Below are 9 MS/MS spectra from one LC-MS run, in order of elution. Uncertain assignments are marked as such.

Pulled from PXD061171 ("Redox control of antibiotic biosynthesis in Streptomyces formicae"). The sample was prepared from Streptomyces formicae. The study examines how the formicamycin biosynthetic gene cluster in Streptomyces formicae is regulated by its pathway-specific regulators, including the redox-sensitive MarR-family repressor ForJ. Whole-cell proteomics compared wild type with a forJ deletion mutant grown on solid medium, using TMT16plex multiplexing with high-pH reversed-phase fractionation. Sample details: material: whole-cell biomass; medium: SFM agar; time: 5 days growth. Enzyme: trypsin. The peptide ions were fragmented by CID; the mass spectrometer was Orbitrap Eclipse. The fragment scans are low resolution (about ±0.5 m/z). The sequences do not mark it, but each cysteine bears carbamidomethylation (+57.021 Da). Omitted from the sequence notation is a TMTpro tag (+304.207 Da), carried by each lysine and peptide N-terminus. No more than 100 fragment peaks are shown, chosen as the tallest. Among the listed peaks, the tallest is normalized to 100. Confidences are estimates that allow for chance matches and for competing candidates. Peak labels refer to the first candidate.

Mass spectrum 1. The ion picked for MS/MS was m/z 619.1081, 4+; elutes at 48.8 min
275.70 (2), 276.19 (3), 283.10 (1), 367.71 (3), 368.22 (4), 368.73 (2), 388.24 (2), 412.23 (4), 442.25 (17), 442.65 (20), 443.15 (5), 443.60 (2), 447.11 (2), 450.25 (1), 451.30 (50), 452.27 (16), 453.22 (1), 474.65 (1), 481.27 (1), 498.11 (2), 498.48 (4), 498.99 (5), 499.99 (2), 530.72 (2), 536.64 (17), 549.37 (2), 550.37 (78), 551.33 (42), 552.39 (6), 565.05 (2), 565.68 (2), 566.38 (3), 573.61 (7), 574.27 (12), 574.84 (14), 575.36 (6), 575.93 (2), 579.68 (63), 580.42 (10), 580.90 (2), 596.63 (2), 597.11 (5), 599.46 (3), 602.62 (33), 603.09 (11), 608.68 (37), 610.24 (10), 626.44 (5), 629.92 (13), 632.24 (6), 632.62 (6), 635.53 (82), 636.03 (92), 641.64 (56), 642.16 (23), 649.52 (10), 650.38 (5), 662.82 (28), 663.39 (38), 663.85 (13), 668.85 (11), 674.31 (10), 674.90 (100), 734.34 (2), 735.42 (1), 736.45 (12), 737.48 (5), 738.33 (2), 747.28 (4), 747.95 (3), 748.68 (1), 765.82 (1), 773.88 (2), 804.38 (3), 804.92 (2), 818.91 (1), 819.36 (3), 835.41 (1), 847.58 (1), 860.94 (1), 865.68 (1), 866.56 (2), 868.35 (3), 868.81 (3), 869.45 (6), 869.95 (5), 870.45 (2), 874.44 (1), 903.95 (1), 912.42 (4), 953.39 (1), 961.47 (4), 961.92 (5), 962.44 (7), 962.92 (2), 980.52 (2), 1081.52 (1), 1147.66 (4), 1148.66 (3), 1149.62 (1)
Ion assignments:
ion	m/z
y1 +K	451.30
y2 +V	550.37
y2++	275.70
y3 +V	649.52
y4 +S	736.45
y8	1147.66
y8++	574.84
y11++ +TGK	869.45
y11+++	580.42
b1 +H	442.25
b3 +YE	734.34
b3++	367.71
b6++ +TGK	662.82
b9+++ +PAN	536.64
b11+++ +ES	608.68
b12+++ +V	641.64
b13+++ +V	674.31
y1 13C	452.27
y3 13C	650.38
y4 13C	737.48
y8 13C	1148.66
Interpretation: HYETGKPANESVVK picked at isotope +2
P(correct): 85%
Competing matches: HYETGKPAN[+0.9840]ESVVK picked at isotope +1 - 15%
Share of listed intensity explained: 34%; Stretches of unproven order: Y2-E3, T4-K6, P7-N9

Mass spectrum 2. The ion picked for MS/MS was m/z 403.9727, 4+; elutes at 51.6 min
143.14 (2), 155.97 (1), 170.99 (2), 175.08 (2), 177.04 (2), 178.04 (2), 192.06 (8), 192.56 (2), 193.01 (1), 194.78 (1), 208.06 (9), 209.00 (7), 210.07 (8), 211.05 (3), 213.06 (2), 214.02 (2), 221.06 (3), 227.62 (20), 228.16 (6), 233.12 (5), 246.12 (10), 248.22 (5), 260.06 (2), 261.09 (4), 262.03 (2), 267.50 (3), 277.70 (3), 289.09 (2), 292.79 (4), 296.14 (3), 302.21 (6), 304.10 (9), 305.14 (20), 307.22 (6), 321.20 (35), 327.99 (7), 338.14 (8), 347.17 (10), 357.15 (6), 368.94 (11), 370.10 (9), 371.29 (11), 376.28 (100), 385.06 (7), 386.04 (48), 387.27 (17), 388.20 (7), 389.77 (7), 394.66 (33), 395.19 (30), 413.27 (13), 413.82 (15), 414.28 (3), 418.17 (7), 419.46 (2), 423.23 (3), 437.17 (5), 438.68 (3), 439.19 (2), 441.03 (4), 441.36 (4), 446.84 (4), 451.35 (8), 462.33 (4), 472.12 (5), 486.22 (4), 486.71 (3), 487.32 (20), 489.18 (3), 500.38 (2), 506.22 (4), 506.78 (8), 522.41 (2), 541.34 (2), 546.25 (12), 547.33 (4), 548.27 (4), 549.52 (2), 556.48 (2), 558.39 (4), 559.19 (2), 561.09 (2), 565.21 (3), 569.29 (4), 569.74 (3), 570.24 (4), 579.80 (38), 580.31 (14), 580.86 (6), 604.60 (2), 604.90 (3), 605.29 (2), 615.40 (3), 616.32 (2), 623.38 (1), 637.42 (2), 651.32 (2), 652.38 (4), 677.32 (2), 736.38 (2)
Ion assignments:
ion	m/z
y1 +R	175.08
y2 +A	246.12
y4++ +AH	227.62
b5	736.38
b5++	368.94
b9++	579.80
a1	376.28
Interpretation: VAGGFHGLDAHAR picked at isotope +1
P(correct): 99%
Competing matches: nothing close
Share of listed intensity explained: 24%; Stretches of unproven order: V1-F5, H6-D9, A10-H11

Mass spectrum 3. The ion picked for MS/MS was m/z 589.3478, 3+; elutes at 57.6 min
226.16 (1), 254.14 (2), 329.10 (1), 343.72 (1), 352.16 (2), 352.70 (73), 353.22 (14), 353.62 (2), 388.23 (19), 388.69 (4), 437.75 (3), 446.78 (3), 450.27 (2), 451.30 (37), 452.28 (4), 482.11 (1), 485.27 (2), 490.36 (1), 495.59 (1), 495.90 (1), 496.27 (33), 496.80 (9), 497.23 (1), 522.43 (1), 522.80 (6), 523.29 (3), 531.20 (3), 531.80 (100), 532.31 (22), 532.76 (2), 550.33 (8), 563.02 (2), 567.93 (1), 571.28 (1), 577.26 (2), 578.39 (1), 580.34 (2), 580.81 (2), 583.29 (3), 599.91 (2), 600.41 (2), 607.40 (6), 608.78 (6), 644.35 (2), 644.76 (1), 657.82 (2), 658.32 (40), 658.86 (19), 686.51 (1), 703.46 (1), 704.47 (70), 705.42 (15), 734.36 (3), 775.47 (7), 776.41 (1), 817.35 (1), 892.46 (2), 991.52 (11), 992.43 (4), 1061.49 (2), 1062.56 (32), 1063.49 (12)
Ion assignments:
ion	m/z
y1 +K	451.30
y3 +GV	607.40
y4 +P	704.47
y4++	352.70
y5 +A	775.47
y5++	388.23
b5	734.36
b7 +TG	892.46
b7++	446.78
b8 +V	991.52
b8++	496.27
b9 +A	1062.56
b9++	531.80
b11++ +PG	608.78
b12++ +V	658.32
b9-H2O++	522.80
p-H2O+++	583.29
y1 13C	452.28
y4 13C	705.42
y5 13C	776.41
b8 13C	992.43
b9 13C	1063.49
Interpretation: N[+0.9840]GTGVTGVAPGVK
P(correct): 95%
Competing matches: nothing close
Share of listed intensity explained: 79%; Stretches of unproven order: N1-V5, T6-G7

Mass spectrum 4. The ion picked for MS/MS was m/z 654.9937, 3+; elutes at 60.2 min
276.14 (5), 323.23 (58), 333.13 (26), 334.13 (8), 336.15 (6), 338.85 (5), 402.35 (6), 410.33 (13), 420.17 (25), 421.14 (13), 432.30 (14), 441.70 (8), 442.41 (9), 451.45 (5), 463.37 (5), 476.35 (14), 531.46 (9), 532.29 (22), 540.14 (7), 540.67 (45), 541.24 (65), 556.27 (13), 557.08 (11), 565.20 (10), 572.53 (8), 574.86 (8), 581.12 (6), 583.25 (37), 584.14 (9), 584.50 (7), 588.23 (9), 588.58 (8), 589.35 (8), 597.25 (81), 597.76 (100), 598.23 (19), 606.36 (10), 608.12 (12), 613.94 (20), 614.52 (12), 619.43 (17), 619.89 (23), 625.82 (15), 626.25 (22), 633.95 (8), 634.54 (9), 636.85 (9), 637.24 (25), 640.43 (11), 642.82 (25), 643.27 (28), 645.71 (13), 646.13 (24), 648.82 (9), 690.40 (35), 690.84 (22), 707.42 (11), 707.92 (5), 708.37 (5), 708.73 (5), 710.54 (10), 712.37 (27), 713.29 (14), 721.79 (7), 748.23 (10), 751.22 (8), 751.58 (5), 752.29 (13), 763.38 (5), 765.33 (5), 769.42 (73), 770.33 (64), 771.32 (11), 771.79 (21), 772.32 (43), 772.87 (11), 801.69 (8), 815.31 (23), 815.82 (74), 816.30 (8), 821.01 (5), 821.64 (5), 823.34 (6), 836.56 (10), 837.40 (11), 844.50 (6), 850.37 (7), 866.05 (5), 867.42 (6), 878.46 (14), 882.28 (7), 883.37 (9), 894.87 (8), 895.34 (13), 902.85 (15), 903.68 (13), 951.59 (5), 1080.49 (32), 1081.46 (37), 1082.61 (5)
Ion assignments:
ion	m/z
y2 +TR	276.14
y3 +G	333.13
y4 +S	420.17
y5 +Y	583.25
y6 +E	712.37
y7 +G	769.42
y8 +I	882.28
y8++	441.70
b3 +TSL	606.36
b4 +T	707.42
b6 +ED	951.59
b7 +E	1080.49
b7++	541.24
b8++ +I	597.76
b9++ +G	625.82
b10++ +E	690.40
b11++ +Y	772.32
b12++ +S	815.82
y5-H2O	565.20
y7-NH3	752.29
p-H2O+++	648.82
y5 13C	584.14
y6 13C	713.29
Interpretation: TSLTEDEIGEYSGTR picked at isotope +1
P(correct): 99%
Competing matches: nothing close
Share of listed intensity explained: 38%; Stretches of unproven order: T1-L3, E5-D6, T14-R15

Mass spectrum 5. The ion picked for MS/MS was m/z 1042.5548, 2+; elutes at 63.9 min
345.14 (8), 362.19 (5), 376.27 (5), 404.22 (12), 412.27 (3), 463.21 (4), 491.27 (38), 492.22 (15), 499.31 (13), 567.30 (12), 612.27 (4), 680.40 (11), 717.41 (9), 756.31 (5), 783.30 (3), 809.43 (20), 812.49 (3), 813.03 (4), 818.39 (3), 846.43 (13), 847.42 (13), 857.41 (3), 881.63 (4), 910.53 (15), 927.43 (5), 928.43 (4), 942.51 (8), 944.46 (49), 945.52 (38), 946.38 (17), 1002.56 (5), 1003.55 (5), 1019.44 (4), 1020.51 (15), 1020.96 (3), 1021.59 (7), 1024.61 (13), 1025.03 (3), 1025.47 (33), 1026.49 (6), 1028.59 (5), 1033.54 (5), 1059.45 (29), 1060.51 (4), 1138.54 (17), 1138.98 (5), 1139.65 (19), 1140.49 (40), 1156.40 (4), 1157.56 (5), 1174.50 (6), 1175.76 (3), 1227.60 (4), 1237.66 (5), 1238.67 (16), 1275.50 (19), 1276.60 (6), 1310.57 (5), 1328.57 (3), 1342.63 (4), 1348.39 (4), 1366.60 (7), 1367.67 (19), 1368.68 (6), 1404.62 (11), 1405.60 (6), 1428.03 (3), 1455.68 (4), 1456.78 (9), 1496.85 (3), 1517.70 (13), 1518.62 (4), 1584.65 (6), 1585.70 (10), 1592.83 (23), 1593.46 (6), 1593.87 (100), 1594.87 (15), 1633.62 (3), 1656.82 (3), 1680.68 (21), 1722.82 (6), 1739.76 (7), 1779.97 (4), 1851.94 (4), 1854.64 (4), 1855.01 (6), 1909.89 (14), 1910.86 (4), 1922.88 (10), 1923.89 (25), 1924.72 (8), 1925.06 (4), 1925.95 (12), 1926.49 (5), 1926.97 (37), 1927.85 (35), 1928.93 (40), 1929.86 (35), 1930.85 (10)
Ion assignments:
ion	m/z
y5	499.31
y8 +ALE	812.49
y11 +TPQ	1138.54
y12 +V	1237.66
y13 +E	1366.60
y15 +PE	1592.83
b1 +G	362.19
b2 +E	491.27
b4 +PE	717.41
b5 +E	846.43
b10	1342.63
b11 +L	1455.68
b12 +E	1584.65
y10-H2O	1019.44
y10-NH3	1020.51
b6-H2O	927.43
b7-H2O	1028.59
a2	463.21
a5	818.39
b2 13C	492.22
Interpretation: GEPEEVTPQALEAGPVR picked at isotope +1
P(correct): 75%
Competing matches: GEPEEVTPQ[+0.9840]ALEAGPVR - 10%; none of these - 15%

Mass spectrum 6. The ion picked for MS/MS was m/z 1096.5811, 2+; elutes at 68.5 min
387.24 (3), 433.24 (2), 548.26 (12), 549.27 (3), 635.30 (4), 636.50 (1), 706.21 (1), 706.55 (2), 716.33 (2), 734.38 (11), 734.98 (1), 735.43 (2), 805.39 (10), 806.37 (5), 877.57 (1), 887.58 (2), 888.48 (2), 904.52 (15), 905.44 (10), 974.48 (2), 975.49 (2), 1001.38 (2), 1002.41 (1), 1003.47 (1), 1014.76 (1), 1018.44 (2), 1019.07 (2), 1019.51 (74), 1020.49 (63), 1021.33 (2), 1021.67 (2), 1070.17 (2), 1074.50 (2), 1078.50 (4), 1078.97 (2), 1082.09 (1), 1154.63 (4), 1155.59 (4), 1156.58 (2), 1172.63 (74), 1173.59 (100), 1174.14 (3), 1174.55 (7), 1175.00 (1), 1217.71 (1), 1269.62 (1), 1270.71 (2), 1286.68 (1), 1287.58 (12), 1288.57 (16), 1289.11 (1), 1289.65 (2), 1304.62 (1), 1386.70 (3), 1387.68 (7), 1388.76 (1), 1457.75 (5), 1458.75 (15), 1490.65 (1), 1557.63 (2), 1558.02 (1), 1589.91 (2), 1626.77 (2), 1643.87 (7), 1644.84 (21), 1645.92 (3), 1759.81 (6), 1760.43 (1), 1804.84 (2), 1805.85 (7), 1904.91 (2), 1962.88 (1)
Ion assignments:
ion	m/z
y3 +VLR	387.24
y8	888.48
y11 +PTS	1173.59
y12 +D	1288.57
y13 +V	1387.68
y14 +A	1458.75
y16 +SV	1644.84
y17 +D	1759.81
b1 +Q	433.24
b2 +D	548.26
b3 +S	635.30
b4 +V	734.38
b5 +A	805.39
b6 +V	904.52
b7 +D	1019.51
b10 +PTS	1304.62
b15	1805.85
b16 +V	1904.91
y11-H2O	1155.59
y16-H2O	1626.77
b4-H2O	716.33
b10-H2O	1286.68
b10-NH3	1287.58
b2 13C	549.27
b3 13C	636.50
b5 13C	806.37
b6 13C	905.44
y13 13C	1388.76
y16 13C	1645.92
Interpretation: QDSVAVDPTSGQ[+0.9840]VTDVLR
P(correct): 80%
Competing matches: QDSVAVDPTSGQVTDVLR picked at isotope +1 - 10%

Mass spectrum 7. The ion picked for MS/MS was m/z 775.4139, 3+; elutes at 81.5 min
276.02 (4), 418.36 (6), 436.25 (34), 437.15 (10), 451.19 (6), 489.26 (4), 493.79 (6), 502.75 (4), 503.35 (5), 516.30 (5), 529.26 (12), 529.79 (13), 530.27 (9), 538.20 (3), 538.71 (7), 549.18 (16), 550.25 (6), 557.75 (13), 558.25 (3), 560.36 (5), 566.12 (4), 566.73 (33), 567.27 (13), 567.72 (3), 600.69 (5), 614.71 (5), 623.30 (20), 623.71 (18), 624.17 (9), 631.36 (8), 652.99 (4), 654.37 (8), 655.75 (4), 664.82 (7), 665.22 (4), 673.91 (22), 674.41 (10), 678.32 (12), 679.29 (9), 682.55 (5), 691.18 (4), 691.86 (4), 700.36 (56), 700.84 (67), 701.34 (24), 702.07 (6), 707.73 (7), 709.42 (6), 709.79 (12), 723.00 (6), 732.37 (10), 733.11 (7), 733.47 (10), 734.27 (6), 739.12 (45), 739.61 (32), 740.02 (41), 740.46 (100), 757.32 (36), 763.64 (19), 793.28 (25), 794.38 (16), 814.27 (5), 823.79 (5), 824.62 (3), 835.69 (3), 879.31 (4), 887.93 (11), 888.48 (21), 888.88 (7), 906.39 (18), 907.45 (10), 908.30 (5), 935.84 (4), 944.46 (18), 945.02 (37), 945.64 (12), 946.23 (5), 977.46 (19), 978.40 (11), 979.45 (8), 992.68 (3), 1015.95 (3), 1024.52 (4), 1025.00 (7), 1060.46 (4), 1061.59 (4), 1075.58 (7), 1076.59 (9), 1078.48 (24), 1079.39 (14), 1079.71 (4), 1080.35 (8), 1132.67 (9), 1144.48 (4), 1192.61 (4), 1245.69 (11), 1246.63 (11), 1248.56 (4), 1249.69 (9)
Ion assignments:
ion	m/z
y3 +CTR	436.25
y4 +L	549.18
y5 +E	678.32
y6 +D	793.28
y7 +L	906.39
y8 +A	977.46
y9 +T	1078.48
y11 +GI	1248.56
y14++ +GTA	739.12
b1 +L	418.36
b2 +A	489.26
b3 +A	560.36
b4 +A	631.36
b9	1075.58
b10 +G	1132.67
b10++	566.73
b11 +I	1245.69
b11++	623.30
b12++ +T	673.91
b13++ +A	709.42
b16++ +LDE	887.93
b18++ +LC	1024.52
y9-H2O	1060.46
b10-H2O++	557.75
b13-H2O++	700.36
b17++ or y19-H2O++	944.46
y3 13C	437.15
y4 13C	550.25
y6 13C	794.38
y7 13C	907.45
y8 13C	978.40
y9 13C	1079.39
Interpretation: LAAANTGTAGITALDELCTR picked at isotope +1
P(correct): 98%
Competing matches: nothing close
Share of listed intensity explained: 40%; Stretches of unproven order: N5-T6, G7-A9, T19-R20

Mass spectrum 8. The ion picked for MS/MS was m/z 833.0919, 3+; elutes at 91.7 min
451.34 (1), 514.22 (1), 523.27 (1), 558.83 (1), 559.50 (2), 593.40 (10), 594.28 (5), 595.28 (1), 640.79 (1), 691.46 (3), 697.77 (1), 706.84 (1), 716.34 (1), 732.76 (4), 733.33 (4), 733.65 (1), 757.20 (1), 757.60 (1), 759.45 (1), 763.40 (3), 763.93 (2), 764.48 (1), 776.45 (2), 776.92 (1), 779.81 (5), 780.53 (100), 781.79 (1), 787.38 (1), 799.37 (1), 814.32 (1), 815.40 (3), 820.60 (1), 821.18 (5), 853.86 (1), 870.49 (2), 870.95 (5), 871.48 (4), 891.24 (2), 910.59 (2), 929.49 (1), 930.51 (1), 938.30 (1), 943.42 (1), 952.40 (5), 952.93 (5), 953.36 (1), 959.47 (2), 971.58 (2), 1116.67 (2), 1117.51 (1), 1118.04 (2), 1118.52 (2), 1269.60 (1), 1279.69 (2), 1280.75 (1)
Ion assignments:
ion	m/z
y5	593.40
b14++	952.40
y5 13C	594.28
Interpretation: IQWVVDAYTTSNGYPYASR picked at isotope +2
P(correct): 90%
Competing matches: nothing close
Share of listed intensity explained: 10%; Stretches of unproven order: I1-Y14, P15-R19

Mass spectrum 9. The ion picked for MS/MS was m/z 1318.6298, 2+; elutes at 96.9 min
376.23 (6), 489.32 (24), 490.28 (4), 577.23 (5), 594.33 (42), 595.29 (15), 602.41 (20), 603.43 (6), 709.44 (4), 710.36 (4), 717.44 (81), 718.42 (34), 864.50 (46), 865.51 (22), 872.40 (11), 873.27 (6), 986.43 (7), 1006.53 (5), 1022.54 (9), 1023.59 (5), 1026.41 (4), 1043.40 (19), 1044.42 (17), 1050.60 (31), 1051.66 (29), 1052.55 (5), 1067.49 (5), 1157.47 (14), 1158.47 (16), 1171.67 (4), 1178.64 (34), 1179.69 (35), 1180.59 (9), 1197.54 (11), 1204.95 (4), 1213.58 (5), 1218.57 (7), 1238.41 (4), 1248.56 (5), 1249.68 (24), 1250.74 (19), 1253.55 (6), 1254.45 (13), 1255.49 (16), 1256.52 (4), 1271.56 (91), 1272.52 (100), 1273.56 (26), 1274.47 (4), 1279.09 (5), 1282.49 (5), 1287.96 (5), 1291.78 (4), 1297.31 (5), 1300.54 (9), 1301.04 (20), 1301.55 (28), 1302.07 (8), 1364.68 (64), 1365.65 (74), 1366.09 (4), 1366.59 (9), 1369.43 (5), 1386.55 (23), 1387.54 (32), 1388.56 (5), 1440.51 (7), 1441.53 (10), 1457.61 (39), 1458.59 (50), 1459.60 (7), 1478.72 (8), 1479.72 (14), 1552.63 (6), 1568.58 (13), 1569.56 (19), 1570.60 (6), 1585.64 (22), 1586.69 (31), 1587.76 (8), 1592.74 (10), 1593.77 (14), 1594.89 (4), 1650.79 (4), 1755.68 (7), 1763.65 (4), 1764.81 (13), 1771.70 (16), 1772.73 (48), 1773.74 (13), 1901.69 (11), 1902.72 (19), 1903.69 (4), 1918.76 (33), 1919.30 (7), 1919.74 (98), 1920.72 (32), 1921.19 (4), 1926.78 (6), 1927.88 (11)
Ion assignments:
ion	m/z
y5	594.33
y6 +D	709.44
y7 +Y	872.40
y8 +N	986.43
y9 +G	1043.40
y10 +N[+0.9840]	1158.47
y11 +N	1272.52
y12 +D	1387.54
y13 +A	1458.59
y14 +Q	1586.69
y15 +W	1772.73
y16 +F	1919.74
b1 +A	376.23
b2 +L	489.32
b3 +L	602.41
b4 +D	717.44
b5 +F	864.50
b6 +W	1050.60
b7 +Q	1178.64
b8 +A	1249.68
b9 +D	1364.68
b10 +N	1478.72
b11 +N[+0.9840]	1593.77
b12 +G	1650.79
b13 +N	1764.81
b14 +Y	1927.88
y5-NH3	577.23
y9-NH3	1026.41
y11-H2O	1254.45
y11-NH3	1255.49
y13-H2O	1440.51
y13-NH3	1441.53
y14-H2O	1568.58
y14-NH3	1569.56
y15-NH3	1755.68
y16-H2O	1901.69
y16-NH3	1902.72
a6	1022.54
b2 13C	490.28
y5 13C	595.29
b3 13C	603.43
b4 13C	718.42
b5 13C	865.51
y7 13C	873.27
b8 13C	1250.74
y11-NH3 13C	1256.52
y11 13C	1273.56
y12 13C	1388.56
y13 13C	1459.60
y14-NH3 13C	1570.60
y14 13C	1587.76
b11 13C	1594.89
y15 13C	1773.74
y16-NH3 13C	1903.69
y16 13C	1920.72
Interpretation: ALLDFWQADNN[+0.9840]GNYDNTGFR
P(correct): 65%
Competing matches: ALLDFWQADN[+0.9840]NGNYDNTGFR - 15%; ALLDFWQADNNGNYDNTGFR picked at isotope +1 - 10%